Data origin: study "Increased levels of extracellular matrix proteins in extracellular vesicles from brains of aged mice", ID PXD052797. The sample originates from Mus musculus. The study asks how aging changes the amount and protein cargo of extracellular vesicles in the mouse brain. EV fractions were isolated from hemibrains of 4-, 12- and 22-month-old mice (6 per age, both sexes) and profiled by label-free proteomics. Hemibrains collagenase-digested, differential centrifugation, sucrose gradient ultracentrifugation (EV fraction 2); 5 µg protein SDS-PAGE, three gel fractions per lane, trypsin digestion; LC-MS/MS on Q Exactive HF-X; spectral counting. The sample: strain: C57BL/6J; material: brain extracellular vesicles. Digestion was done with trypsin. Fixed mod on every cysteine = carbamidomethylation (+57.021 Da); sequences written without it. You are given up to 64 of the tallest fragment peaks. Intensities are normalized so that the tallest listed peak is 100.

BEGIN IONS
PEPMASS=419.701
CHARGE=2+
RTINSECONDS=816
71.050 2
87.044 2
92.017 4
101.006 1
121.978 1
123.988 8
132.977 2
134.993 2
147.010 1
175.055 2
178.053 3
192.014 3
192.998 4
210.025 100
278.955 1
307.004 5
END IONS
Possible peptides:
#1 NTYPSEK (confidence 60%)
Observed mass: 837.387 Da
Fragment matches: -